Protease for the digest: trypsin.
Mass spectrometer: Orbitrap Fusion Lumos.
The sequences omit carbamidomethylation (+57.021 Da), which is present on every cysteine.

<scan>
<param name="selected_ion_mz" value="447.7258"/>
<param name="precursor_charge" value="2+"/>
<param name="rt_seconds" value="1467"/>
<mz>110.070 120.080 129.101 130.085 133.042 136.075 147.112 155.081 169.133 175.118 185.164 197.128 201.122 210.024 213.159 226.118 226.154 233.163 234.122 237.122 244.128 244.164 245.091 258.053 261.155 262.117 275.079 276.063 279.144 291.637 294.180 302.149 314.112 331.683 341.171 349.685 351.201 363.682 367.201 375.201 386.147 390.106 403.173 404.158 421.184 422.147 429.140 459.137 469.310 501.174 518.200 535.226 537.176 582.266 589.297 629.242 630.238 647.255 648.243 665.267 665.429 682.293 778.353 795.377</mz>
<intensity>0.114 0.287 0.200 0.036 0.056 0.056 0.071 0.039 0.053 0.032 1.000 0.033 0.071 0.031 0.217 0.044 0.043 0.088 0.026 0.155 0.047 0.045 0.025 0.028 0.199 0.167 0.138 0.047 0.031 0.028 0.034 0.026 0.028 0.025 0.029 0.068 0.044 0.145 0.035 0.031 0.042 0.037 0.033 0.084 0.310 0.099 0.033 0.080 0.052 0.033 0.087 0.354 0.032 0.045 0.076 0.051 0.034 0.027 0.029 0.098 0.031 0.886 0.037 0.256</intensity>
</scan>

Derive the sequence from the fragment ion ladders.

Precursor at m/z 447.7258 and 2+, hence neutral mass 893.437 Da.

From the C-terminus, the y series, with water plus one proton (19.018) as its origin:
y1 147.112: +128.094 = K
y2 261.155: +114.043 = N
y3 421.184: +160.029 = C(+57.02)
y4 535.226: +114.042 = N
y5 682.293: +147.067 = F
y6 795.377: +113.084 = L/I
End of the y ladder to MH+: 99.07 = V

The matched peptide is VLFNCNK, calculated mass 893.443 Da. Telling L from I takes more than these masses.

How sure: secure, 99%
What each peak is: {"a2": 185.164, "y5": 682.293, "y4": 535.226, "y3": 421.184, "immonium F": 120.080, "y6": 795.377, "b2": 213.159, "y1-H2O": 129.101, "y2": 261.155, "internal-FN": 262.117, "internal-NC": 275.079, "internal-FNC": 422.147, "y5-NH3": 665.267, "y4-NH3": 518.200, "y3-NH3": 404.158, "y1": 147.112, "immonium C(cam)": 133.042, "y2-NH3": 244.128, "y6-NH3": 778.353, "y1-NH3": 130.085, "y3-H2O": 403.173, "internal-LFN": 375.201, "internal-FN-CO": 234.122}